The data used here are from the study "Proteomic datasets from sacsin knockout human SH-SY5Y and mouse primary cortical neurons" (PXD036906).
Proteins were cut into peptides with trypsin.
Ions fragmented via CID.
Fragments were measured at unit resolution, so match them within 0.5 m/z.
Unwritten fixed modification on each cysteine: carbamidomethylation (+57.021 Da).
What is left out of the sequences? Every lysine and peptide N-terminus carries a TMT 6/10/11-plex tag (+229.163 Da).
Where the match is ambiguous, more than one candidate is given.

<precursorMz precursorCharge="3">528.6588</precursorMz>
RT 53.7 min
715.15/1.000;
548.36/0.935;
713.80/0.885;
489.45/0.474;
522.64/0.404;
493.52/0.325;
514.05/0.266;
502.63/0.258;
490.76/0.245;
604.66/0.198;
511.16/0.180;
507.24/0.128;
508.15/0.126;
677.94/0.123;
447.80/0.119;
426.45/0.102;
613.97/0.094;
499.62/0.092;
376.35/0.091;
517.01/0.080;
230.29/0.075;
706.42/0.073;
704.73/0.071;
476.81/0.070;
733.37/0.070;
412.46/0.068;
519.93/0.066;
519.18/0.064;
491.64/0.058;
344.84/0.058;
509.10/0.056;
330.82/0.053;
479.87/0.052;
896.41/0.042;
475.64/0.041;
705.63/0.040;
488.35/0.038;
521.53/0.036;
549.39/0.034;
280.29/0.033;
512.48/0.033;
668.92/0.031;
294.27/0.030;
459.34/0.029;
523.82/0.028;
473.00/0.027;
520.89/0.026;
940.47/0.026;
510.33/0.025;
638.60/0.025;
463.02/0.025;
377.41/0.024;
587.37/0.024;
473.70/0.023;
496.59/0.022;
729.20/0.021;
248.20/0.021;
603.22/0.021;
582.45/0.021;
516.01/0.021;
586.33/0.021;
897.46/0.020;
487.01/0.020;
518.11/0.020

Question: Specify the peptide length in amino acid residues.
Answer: 7 amino acid residues.

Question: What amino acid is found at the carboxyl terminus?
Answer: The residue is lysine (K).

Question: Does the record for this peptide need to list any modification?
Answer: No modifications to list.

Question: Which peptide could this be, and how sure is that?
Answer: KTYEDLK
How sure: 0.99

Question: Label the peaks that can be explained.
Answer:
m/z 376.35: y1
m/z 377.41: y1 iso1
m/z 426.45: b3 2+
m/z 489.45: y2
m/z 499.62: y6 2+
m/z 522.64: precursor-H2O 3+
m/z 548.36: b5 2+
m/z 604.66: y3 or b6 2+
m/z 733.37: y4

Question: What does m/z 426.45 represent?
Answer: The ion observed at m/z 426.45 is b3 2+. It represents the first 3 residues (KTY), charge 2+.

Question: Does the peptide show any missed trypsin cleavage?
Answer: 1 missed: after K1.

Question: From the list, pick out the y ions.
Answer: y1, y2, y4 and y6.

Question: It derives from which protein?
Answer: Splicing factor 3A subunit 3 (Sf3a3, Q9D554), residues 490 to 496.